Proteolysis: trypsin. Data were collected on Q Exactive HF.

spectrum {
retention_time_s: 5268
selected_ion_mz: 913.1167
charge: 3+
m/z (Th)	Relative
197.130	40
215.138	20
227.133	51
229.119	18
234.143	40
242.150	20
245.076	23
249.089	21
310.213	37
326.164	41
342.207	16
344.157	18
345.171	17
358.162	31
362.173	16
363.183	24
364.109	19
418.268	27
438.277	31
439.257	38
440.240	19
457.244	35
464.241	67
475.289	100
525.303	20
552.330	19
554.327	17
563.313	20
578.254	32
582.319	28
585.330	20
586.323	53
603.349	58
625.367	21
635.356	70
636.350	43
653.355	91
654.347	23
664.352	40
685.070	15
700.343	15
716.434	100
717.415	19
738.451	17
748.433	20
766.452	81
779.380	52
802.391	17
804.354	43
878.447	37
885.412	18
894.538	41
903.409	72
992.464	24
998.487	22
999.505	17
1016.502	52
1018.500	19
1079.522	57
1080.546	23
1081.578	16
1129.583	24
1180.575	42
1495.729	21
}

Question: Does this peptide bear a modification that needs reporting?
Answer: Yes; oxidation on M3.

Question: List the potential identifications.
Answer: TLM(ox)TDPEVLILDEATSNVDTVTESK
Conf.: 99%

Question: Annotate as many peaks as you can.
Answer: b_2-H2O at 197.13 | b_2 at 215.14 | y_2 at 234.14 | b_3-H2O at 344.16 | y_3-H2O at 345.17 | int LDE at 358.16 | b_3 at 362.17 | y_3 at 363.18 | int PEVL at 439.26 | y_4 at 464.24 | y_5 at 563.31 | b_5 at 578.25 | y_6 at 664.35 | y_7 at 779.38 | b_7 at 804.35 | y_8 at 878.45 | b_8-H2O at 885.41 | b_8 at 903.41 | b_9-H2O at 998.49 | b_9 at 1016.50 | y_10 at 1079.52 | y_20^2 at 1080.55 | b_10 at 1129.58 | y_11 at 1180.58

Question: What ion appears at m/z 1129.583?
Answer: m/z 1129.583 is due to b_10, that is, the first 10 residues (TLMTDPEVLI), charge 1+.